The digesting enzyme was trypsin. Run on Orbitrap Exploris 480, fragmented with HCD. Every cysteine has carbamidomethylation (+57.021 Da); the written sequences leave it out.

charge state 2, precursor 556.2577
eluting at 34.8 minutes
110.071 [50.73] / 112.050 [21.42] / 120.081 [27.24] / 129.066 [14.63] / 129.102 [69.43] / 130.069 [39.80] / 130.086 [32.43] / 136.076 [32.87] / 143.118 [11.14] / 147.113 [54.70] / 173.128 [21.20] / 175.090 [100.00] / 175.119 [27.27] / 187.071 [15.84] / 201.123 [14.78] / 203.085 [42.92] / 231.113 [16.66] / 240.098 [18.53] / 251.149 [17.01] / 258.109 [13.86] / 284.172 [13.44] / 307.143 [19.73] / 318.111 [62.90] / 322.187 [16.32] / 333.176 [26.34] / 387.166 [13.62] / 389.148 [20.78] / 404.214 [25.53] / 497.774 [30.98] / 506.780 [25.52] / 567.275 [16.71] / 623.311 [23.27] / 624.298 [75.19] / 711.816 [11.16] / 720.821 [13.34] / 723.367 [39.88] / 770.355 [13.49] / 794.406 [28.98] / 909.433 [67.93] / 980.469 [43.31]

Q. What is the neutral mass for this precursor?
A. 1110.501 Da. Working: subtract the proton mass 1.00728 from the m/z, then multiply by 2.

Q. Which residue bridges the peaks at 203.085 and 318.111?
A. Gap of 115.026 observed, consistent with residue mass 115.027 for aspartate (D).

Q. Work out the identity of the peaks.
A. a2 (175.090), y6 (624.298), y1-H2O (129.102), y9 (909.433), b3 (318.111), y1 (147.113), y10 (980.469), b2 (203.085), y7 (723.367), Imm-Y (136.076), y1-NH3 (130.086), y8 (794.406), y3 (333.176), y4 (404.214), b4 (389.148), y5 (567.275), int(AD) (187.071), int(AG) (129.066), int(ADA) (258.109)

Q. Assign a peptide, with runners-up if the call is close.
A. MADAVGYAGQ[Deamidated]K 0.98

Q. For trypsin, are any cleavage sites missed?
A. No missed sites.

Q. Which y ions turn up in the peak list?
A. y1, y3, y4, y5, y6, y7, y8, y9 and y10.

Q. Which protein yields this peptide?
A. Oleosin S2-2 (S2, C3S7F1, Brassica napus), residues 144 to 154 (shared; other genes: 15).

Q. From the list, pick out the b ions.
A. b2, b3 and b4.